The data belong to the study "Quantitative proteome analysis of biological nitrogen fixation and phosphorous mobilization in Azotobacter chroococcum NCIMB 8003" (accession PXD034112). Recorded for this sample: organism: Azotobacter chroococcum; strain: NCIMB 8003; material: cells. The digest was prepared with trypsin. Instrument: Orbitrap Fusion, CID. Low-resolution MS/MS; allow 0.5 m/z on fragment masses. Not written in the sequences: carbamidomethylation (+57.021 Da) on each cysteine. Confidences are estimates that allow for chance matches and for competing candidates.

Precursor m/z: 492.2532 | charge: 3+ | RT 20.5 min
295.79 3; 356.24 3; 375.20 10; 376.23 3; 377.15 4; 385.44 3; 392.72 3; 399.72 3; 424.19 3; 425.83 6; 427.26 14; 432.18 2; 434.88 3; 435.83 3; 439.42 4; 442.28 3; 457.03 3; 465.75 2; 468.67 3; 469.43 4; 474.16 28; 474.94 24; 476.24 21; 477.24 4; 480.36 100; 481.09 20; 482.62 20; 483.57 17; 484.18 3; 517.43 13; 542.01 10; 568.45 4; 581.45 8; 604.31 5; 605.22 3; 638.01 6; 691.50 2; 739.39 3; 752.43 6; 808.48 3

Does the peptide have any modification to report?
No.

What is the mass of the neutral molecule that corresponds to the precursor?
With 1.00728 as the proton mass, (m/z − 1.00728) × 3 = 1473.738 Da.

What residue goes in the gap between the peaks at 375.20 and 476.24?
For a gap of 101.04, the match is threonine (T), with residue mass 101.05.

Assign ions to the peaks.
375.20 → y3
476.24 → y4
604.31 → y5
439.42 → y8 2+
517.43 → y9 2+
638.01 → y11 2+
442.28 → b4
424.19 → b4-H2O
427.26 → b8-H2O 2+
542.01 → b10-H2O 2+
376.23 → y3 isotope
477.24 → y4 isotope

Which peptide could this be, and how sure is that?
EALQRGDTQTAER (confidence 99%)

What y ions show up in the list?
y3, y4, y5, y8, y9 and y11.

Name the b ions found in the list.
b4.

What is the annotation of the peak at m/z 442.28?
Identity of m/z 442.28: b4 - the first 4 residues (EALQ), charge 1+.